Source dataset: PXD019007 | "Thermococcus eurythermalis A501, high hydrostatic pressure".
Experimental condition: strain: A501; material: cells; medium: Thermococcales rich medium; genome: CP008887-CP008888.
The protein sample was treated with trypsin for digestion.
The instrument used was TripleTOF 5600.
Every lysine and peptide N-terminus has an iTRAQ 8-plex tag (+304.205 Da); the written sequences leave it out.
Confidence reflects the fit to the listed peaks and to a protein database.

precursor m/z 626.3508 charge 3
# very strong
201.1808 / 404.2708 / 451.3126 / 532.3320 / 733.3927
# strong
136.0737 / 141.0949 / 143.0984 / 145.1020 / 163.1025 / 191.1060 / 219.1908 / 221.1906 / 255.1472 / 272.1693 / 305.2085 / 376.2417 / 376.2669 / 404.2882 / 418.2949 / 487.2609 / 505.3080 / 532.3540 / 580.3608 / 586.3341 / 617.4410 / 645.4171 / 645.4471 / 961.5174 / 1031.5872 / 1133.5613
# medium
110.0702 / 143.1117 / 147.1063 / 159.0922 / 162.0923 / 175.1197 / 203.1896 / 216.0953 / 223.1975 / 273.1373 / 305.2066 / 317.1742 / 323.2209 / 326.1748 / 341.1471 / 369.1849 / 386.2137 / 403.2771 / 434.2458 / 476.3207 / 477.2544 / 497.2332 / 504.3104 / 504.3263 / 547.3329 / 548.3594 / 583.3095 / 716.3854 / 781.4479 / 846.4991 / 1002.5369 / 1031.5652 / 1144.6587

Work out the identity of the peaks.
175.12	y1
272.17	y2
386.21	y3
487.26	y4
586.33	y5
733.39	y6
846.50	y7
961.52	y8
1133.56	y10
404.29	b1
532.33	b2
645.42	b3
1031.57	b7
1144.66	b8
255.15	y2-NH3
369.18	y3-NH3
716.39	y6-NH3
617.44	a3

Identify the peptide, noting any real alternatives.
* VQIVGDDLFVTNPR (near certain)

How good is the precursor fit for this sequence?
A theoretical m/z of 626.3526 puts the error at -3.0 ppm.

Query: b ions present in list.
b1, b2, b3, b7 and b8.

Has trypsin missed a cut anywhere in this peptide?
No, none.